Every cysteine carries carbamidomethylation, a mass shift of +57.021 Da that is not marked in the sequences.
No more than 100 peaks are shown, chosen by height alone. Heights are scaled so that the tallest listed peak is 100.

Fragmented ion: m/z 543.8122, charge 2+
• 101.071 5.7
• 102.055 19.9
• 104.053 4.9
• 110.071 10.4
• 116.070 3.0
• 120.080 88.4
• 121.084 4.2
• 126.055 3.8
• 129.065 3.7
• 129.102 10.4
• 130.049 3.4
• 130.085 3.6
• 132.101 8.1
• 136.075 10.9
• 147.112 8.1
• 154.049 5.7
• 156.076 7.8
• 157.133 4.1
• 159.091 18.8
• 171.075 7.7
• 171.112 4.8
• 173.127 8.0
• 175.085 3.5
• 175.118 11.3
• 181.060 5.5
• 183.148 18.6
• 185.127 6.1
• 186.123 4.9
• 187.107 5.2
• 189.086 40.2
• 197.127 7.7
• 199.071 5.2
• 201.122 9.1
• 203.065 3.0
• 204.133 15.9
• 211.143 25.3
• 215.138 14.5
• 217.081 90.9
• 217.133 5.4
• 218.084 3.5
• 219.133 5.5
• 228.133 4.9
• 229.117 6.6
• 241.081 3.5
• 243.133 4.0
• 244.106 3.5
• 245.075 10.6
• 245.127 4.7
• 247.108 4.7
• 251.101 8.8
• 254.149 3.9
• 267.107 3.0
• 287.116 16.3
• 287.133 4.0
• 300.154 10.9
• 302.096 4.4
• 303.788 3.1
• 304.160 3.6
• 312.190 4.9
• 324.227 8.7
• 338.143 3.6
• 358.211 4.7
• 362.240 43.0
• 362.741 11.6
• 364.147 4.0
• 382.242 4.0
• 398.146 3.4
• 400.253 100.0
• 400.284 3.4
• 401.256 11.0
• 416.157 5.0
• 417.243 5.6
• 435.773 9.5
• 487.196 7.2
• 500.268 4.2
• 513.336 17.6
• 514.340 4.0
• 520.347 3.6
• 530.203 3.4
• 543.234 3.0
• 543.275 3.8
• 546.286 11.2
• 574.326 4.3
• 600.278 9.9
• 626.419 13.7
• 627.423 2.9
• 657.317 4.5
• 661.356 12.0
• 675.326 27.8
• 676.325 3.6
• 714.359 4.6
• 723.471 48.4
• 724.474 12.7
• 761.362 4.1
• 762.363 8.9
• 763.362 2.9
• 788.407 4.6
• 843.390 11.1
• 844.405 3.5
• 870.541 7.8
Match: SEFPLIPVGK
Est. probability: 99%
Elemental formula: C52H83N11O14; Calculated mass: 1085.6121 Da; Precursor mass error: -2.1 ppm; Bond coverage: 7 of 9; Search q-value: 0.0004; From protein: Catalase (LOC116300772, A0A6P8IFP3); Observed mass: 1085.610 Da; Peptide ends: one end was not made by the enzyme
Peak identities: 400.253 -> y4 | 217.081 -> b2 | 120.080 -> imm(F) | 723.471 -> y7 | 362.240 -> y7(2+) | 189.086 -> a2 | 211.143 -> int. PL | 102.055 -> imm(E) | 183.148 -> int. PL-28 | 513.336 -> y5 | 204.133 -> y2 | 626.419 -> y6 | 724.474 -> y7 isotope | 362.741 -> y7(2+) isotope | 401.256 -> y4 isotope | 129.102 -> y1-18 | 435.773 -> y8(2+) | 324.227 -> int. PLI | 147.112 -> y1 | 870.541 -> y8 | 197.127 -> int. PV | 217.133 -> int. FP-28 | 187.107 -> y2-17 | 199.071 -> b2-18 | 186.123 -> y2-18 | 245.127 -> int. FP | 358.211 -> int. FPL | 121.084 -> imm(F) isotope | 382.242 -> y4-18 | 514.340 -> y5 isotope | 364.147 -> b3 | 254.149 -> int. PVG | 520.347 -> int. PLIPV | 130.085 -> y1-17 | 218.084 -> b2 isotope | 627.423 -> y6 isotope

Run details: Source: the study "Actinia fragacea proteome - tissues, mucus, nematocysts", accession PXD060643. The sample comes from Actinia fragacea. Recorded for this sample: extract: SDT buffer protein extract, trypsin digest. For digestion, trypsin was used. Acquisition: HCD on Q Exactive HF.